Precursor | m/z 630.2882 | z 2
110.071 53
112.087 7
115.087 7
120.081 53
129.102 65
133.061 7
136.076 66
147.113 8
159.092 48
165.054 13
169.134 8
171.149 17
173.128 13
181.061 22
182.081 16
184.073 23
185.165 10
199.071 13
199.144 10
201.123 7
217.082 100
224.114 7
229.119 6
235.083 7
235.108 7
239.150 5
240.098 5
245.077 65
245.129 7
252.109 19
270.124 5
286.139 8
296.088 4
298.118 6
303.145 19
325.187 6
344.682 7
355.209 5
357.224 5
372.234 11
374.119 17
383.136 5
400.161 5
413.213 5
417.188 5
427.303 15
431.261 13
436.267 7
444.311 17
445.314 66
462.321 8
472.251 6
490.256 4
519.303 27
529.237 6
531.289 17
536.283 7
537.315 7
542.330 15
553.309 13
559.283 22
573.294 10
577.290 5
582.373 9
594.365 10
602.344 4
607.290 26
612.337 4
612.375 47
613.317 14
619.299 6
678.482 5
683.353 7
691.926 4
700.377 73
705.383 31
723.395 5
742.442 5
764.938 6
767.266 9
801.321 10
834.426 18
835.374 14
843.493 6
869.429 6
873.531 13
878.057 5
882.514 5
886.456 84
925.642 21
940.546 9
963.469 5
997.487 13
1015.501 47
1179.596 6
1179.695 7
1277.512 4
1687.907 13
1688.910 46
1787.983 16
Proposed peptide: DEEWFRSKY (0.99)
Elemental formula: C58H78N14O18
Precursor mass error: -0.0 ppm
Matched intensity: 40%
Backbone bonds with an ion: 5 of 8
Protein: Serrate RNA effector molecule homolog (SRRT, Q9BXP5)
Protein's organism: Homo sapiens
Neutral mass: 1258.562 Da
Residues whose order the peaks leave open: D1-E2, R6-K8
Fragment ions: 112.087 is R-NH3 immonium; 120.081 is F immonium; 136.076 is Y immonium; 159.092 is W immonium; 182.081 is y1; 217.082 is a2; 245.077 is b2; 372.234 is internal RSK; 374.119 is b3; 490.256 is internal WFR; 519.303 is internal FRSK; 536.283 is y4-NH3; 553.309 is y4; 577.290 is internal WFRS; 619.299 is internal EWFR; 683.353 is y5-NH3; 700.377 is y5; 869.429 is y6-NH3; 886.456 is y6; 997.487 is y7-H2O; 1015.501 is y7

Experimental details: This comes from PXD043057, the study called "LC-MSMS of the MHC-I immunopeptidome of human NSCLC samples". Sample species: Homo sapiens. Digestion protocol: none (no protease). Analysis was carried out on orbitrap.